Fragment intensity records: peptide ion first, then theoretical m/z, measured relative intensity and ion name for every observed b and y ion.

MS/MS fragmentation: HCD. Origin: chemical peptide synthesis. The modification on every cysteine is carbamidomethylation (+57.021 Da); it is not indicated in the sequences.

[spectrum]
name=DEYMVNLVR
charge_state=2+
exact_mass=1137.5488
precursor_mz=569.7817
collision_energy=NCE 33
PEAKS
[731.423,100] "y6"
[600.383,99] "y5"
[894.487,89] "y7"
[245.077,80] "b2"
[501.314,52] "y4"
[408.140,29] "b3"
[175.119,28] "y1"
[274.187,11] "y2"
[387.271,9] "y3"
[539.181,3] "b4"
[366.215,1] "y6^2"
[865.376,1] "b7"

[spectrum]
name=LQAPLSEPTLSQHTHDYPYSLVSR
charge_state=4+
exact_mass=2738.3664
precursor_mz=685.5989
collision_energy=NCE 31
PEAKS
[242.150,100] "b2"
[1000.995,79] "y17^2"
[313.187,31] "b3"
[1109.032,30] "y19^2"
[821.452,27] "y7"
[175.119,25] "y1"
[809.736,20] "y21^3"
[724.399,19] "y6"
[561.336,18] "y5"
[952.469,16] "y16^2"
[667.666,16] "y17^3"
[984.515,15] "y8"
[833.415,15] "y22^3"
[1165.574,13] "y20^2"
[411.229,12] "y7^2"
[901.945,12] "y15^2"
[845.403,12] "y14^2"
[669.328,9] "y11^2"
[1337.648,7] "y11"
[361.219,7] "y3"
[1236.601,7] "y10"
[1065.516,6] "y18^2"
[737.857,6] "y12^2"
[777.385,6] "y20^3"
[474.303,5] "y4"
[1099.542,5] "y9"
[739.398,5] "b7"
[1474.707,3] "y12"
[610.356,3] "b6"
[878.437,2] "b16^2"
[801.887,1] "y13^2"
[492.241,1] "y12^3"
[1313.648,1] "y23^2"
[618.804,1] "y10^2"
[937.499,1] "b9"

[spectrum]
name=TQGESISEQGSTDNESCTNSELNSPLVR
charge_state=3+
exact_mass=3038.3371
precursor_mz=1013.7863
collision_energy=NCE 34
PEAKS
[484.324,100] "y4"
[685.399,84] "y6"
[1014.558,76] "y9"
[798.483,72] "y7"
[571.356,67] "y5"
[175.119,62] "y1"
[1128.601,49] "y10"
[230.114,49] "b2"
[1229.648,40] "y11"
[927.526,37] "y8"
[1476.711,33] "y13"
[274.187,27] "y2"
[1389.679,21] "y12"
[287.135,20] "b3"
[416.178,16] "b4"
[616.294,13] "b6"
[1104.495,8] "y20^2"
[703.326,7] "b7"
[503.210,7] "b5"

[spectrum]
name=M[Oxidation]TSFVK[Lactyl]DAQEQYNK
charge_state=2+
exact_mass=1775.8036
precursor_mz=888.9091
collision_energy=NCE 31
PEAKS
[249.090,100] "b2"
[1195.559,73] "y9"
[880.416,49] "y7"
[995.443,42] "y8"
[261.156,32] "y2"
[147.113,30] "y1"
[552.278,28] "y4"
[424.219,27] "y3"
[483.191,27] "b4"
[1294.627,27] "y10"
[681.320,23] "y5"
[1441.696,22] "y11"
[336.122,20] "b3"
[1528.728,17] "y12"
[582.259,16] "b5"
[809.379,8] "y6"
[598.283,7] "y9^2"
[782.375,5] "b6"
[449.205,5] "b7^2"
[1225.541,3] "b10"
[897.402,2] "b7"
[1629.776,2] "y13"
[764.868,2] "y12^2"
[968.439,2] "b8"
[677.303,1] "b11^2"
[647.817,1] "y10^2"
[721.352,1] "y11^2"
[1516.662,1] "b12"
[1630.705,1] "b13"

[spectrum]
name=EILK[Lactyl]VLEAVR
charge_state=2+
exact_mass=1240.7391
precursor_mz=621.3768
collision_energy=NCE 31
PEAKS
[175.119,100] "y1"
[686.420,23] "y6"
[587.351,17] "y5"
[886.536,12] "y7"
[999.620,9] "y8"
[243.134,7] "b2"
[474.267,6] "y4"
[345.224,3] "y3"
[356.218,2] "b3"
[500.313,2] "y8^2"
[274.187,1] "y2"
[655.403,1] "b5"
[556.334,1] "b4"
[443.771,1] "y7^2"
[1112.704,1] "y9"
[1067.635,1] "b9"

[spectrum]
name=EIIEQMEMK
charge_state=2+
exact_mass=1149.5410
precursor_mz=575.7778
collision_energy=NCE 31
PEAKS
[243.134,100] "b2"
[147.113,61] "y1"
[795.338,18] "y6"
[908.422,15] "y7"
[278.153,8] "y2"
[666.295,5] "y5"
[356.218,3] "b3"
[407.196,3] "y3"
[538.236,3] "y4"
[613.319,1] "b5"
[511.256,1] "y8^2"
[873.402,1] "b7"
[398.172,1] "y6^2"

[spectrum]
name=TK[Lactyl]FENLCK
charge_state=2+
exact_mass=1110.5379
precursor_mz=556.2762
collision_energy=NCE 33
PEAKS
[302.171,100] "b2"
[147.113,28] "y1"
[449.239,22] "b3"
[307.143,8] "y2"
[805.409,7] "b6"
[692.325,6] "b5"
[505.752,5] "y7^2"
[578.282,5] "b4"

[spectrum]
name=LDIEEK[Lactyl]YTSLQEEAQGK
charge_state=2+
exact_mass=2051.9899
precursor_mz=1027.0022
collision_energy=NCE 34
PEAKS
[229.118,100] "b2"
[1090.537,96] "y10"
[1253.601,86] "y11"
[403.230,85] "y4"
[532.273,81] "y5"
[147.113,77] "y1"
[989.490,77] "y9"
[204.134,67] "y2"
[332.193,53] "y3"
[661.315,49] "y6"
[902.458,43] "y8"
[342.202,42] "b3"
[789.374,36] "y7"

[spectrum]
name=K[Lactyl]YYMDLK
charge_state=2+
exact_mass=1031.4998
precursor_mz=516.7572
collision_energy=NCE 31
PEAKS
[260.197,100] "y2"
[669.328,70] "y5"
[147.113,55] "y1"
[375.224,33] "y3"
[364.187,33] "b2"
[832.391,29] "y6"
[527.250,17] "b3"
[506.264,11] "y4"
[773.317,8] "b5"
[335.167,5] "y5^2"
[658.291,4] "b4"

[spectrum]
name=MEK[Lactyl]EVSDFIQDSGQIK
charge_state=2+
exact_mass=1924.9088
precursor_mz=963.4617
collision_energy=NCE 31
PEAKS
[1237.606,100] "y11"
[461.206,93] "b3"
[647.336,91] "y6"
[532.309,86] "y5"
[590.249,73] "b4"
[1336.674,54] "y12"
[445.277,51] "y4"
[775.394,45] "y7"
[1035.547,40] "y9"
[689.317,40] "b5"
[147.113,39] "y1"
[888.479,36] "y8"
[1150.574,25] "y10"
[890.409,21] "b15^2"
[261.090,19] "b2"
[260.197,15] "y2"
[1465.717,7] "y13"
[575.791,6] "y10^2"
[388.255,4] "y3"
[1151.529,4] "b9"
[1038.445,3] "b8"
[776.349,3] "b6"
[1665.833,3] "y14"
[1538.668,3] "b13"
[1779.811,2] "b15"

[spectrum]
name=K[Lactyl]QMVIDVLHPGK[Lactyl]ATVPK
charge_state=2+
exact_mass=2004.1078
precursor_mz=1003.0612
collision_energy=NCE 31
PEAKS
[244.166,100] "y2"
[329.182,75] "b2"
[869.509,63] "y8"
[460.222,62] "b3"
[559.291,34] "b4"
[1119.652,26] "y10"
[1136.613,25] "b9"
[1446.832,25] "y13"
[1333.747,24] "y12"
[1006.568,24] "y9"
[787.402,19] "b6"
[147.113,16] "y1"
[831.948,15] "b14^2"
[1761.957,13] "b15"
[672.375,12] "b5"
[1545.900,11] "y14"
[999.554,11] "b8"
[838.974,10] "y15^2"
[343.234,6] "y3"
[515.319,6] "y5"
[886.470,5] "b7"
[1676.940,4] "y15"
[1218.720,4] "y11"
[609.864,4] "y11^2"
[1662.888,4] "b14"
[444.282,4] "y4"
[723.919,4] "y13^2"
[772.456,3] "y7"
[903.003,3] "y16^2"
[773.454,3] "y14^2"
[715.435,2] "y6"
[1490.804,2] "b12"
[667.377,1] "y12^2"
[568.810,1] "b9^2"
[500.281,1] "b8^2"
[1233.666,1] "b10"

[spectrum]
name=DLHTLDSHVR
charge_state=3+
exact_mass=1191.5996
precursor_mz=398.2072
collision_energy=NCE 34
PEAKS
[274.187,100] "y2"
[613.305,86] "y5"
[206.127,74] "y3^2"
[498.278,72] "y4"
[175.119,67] "y1"
[249.643,63] "y4^2"
[411.246,36] "y3"
[827.437,29] "y7"
[726.389,27] "y6"
[467.225,27] "b4"
[366.177,23] "b3"
[348.172,18] "b6^2"
[363.698,9] "y6^2"
[307.156,7] "y5^2"
[695.336,5] "b6"
[229.118,4] "b2"
[580.309,3] "b5"
[482.752,3] "y8^2"
[414.222,3] "y7^2"
[539.294,2] "y9^2"
[782.368,1] "b7"

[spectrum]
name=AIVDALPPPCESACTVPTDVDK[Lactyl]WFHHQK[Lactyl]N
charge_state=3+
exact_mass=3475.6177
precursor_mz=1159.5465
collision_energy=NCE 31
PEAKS
[470.261,100] "b5"
[583.345,29] "b6"
[185.128,28] "b2"
[399.224,17] "b4"
[598.294,11] "y4"
[461.235,11] "y3"
[735.353,10] "y5"
[1795.840,10] "y13"
[898.424,9] "y13^2"
[882.422,7] "y6"
[1268.617,7] "y8"
[1068.501,5] "y7"
[284.197,3] "b3"
[1482.712,3] "y10"
[1539.708,3] "y25^2"
[333.177,2] "y2"
[1447.647,2] "y23^2"
[680.398,1] "b7"
[1582.724,1] "b15"
[799.373,1] "y11^2"
[1894.908,1] "y14"
[1383.644,1] "y9"
[1481.676,1] "b14"
[1698.787,1] "y12"
[231.121,1] "y3^2"
[2093.988,1] "b20"

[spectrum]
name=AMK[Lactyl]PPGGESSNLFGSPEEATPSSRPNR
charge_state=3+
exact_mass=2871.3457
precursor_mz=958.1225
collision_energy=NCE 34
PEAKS
[1235.583,100] "y24^2"
[1187.057,64] "y23^2"
[175.119,41] "y1"
[403.201,35] "b3"
[1138.531,20] "y22^2"
[1016.988,18] "y19^2"
[973.472,11] "y18^2"
[872.934,9] "y16^2"
[386.215,9] "y3"
[840.392,8] "b8"
[493.262,8] "y9^2"
[500.254,7] "b4"